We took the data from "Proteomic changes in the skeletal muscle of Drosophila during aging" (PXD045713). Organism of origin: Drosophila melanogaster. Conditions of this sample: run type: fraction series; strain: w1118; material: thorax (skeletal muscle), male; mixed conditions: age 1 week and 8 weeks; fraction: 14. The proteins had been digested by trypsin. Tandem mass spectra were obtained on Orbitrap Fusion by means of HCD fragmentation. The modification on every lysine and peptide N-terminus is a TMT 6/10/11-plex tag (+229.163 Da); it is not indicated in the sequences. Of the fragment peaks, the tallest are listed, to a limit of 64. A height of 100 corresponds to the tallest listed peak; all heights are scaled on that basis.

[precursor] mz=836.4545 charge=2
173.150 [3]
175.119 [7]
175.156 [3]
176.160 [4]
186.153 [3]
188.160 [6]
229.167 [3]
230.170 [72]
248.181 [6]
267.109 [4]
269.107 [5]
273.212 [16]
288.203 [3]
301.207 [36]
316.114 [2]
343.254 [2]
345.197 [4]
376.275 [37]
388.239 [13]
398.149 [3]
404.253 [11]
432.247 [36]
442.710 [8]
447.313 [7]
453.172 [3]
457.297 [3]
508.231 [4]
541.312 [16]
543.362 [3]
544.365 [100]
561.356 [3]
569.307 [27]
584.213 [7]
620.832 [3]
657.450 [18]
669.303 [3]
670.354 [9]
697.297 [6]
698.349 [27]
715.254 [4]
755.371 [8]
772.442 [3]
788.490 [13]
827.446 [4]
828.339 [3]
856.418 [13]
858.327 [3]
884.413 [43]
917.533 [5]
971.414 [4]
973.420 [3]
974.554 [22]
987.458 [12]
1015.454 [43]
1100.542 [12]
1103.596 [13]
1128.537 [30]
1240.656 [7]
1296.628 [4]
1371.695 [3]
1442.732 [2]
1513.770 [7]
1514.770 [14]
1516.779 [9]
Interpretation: AMHEGEMLPAK
Match confidence: 99%
Molecular formula: C67[13C]8H124N16[15N]2O20S2
Mass error: +3.3 ppm
Matched intensity: 83%
Cleavages seen: 10 of 10
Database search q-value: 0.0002
Neutral mass: 1670.894 Da
Residues the ladder does not order: none
Annotation: 544.365 y3, 230.170 tag ion, 884.413 b6, 1015.454 b7, 376.275 y1, 301.207 b1, 432.247 b2, 1128.537 b8, 698.349 b4, 569.307 b3, 974.554 y7, 657.450 y4, 273.212 a1, 541.312 a3, 1103.596 y8, 856.418 a6, 788.490 y5, 987.458 a7, 1100.542 a8, 404.253 a2, 670.354 a4, 442.710 b6^2, 755.371 b5, 1240.656 y9, 447.313 y2, 269.107 internal MH, 917.533 y6, 267.109 internal HE, 508.231 b7^2, 827.446 prec-H2O^2, 1296.628 b10, 1371.695 y10, 398.149 internal MHE, 620.832 y9^2, 453.172 internal HEGE, 316.114 internal EGE